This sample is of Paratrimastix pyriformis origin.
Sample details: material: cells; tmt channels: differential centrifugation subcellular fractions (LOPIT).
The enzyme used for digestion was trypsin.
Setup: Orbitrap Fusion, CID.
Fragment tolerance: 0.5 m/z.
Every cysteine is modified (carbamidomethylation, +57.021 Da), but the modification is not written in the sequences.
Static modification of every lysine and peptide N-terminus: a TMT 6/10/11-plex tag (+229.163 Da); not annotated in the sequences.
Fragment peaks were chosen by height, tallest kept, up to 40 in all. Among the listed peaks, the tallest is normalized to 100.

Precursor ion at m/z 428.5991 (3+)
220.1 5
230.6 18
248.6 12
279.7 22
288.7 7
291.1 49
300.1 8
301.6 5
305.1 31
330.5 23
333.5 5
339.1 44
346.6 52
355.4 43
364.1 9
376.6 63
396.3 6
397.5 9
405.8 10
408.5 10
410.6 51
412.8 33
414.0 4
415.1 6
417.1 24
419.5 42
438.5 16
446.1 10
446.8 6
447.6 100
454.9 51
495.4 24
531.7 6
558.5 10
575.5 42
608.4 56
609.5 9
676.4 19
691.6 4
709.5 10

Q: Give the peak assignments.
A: y1 +K at 376.6; y2 +A at 447.6; y3 +Q at 575.5; y3^2+ at 288.7; y4 +T at 676.4; y4^2+ at 339.1; b2 +AH at 438.5; b3 +G at 495.4; b3^2+ at 248.6; b4 +I at 608.4; b4^2+ at 305.1; b5 +T at 709.5; b5^2+ at 355.4; b6^2+ +Q at 419.5; b7^2+ +A at 454.9; y3-NH3 at 558.5; y6-H2O^2+ at 415.1; b5-H2O at 691.6; b5-H2O^2+ at 346.6; b7-H2O^2+ at 446.1; a2 or b6-H2O^2+ at 410.6; b4 13C at 609.5

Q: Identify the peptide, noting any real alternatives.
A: AHGITQAK (99%)

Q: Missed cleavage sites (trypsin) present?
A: No, none.